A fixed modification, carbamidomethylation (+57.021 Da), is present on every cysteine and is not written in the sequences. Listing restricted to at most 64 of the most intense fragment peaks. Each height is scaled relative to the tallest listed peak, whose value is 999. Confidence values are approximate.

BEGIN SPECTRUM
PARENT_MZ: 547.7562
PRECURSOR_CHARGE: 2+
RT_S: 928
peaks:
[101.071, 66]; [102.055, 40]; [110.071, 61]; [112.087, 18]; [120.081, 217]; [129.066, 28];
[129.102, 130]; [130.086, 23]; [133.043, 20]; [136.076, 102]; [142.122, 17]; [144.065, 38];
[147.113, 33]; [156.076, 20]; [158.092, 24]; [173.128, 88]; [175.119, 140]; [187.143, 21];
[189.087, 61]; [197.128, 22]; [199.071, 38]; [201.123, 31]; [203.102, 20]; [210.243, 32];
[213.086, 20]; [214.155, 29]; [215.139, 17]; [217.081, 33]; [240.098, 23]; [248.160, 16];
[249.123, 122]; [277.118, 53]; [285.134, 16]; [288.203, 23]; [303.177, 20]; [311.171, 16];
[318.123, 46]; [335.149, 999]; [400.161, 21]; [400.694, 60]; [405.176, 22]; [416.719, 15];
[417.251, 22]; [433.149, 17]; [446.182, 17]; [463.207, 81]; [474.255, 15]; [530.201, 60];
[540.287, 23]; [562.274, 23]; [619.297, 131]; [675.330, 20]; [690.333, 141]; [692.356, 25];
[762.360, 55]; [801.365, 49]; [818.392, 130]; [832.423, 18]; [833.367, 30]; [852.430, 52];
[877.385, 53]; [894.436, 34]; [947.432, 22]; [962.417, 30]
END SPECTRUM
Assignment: FEQAGVCQR
Reliability: firm
PTMs: only the fixed ones; Precursor error: +0.3 ppm; Share of listed intensity explained: 34%; Precursor neutral mass: 1093.498 Da; Cleavage: one end was not made by the enzyme; Order not shown by the fragments: none
Assigned peaks: 120.081 imm(F), 690.333 y6, 175.119 y1, 619.297 y5, 818.392 y7, 249.123 a2, 463.207 y3, 101.071 imm(Q), 277.118 b2, 801.365 y7-17, 102.055 imm(E), 158.092 y1-17, 562.274 y4, 947.432 y8, 405.176 b3, 303.177 y2, 133.043 imm(C(cam)), 112.087 imm(R-17), 446.182 y3-17

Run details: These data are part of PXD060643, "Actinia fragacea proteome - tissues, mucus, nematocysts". This one is from Actinia fragacea. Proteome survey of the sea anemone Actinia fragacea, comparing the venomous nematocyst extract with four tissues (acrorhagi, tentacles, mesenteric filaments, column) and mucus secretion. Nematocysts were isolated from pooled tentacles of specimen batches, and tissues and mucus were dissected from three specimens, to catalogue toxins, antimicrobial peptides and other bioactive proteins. Sample conditions: extract: SDT buffer protein extract, trypsin digest. Enzyme: trypsin. Spectra from Q Exactive HF.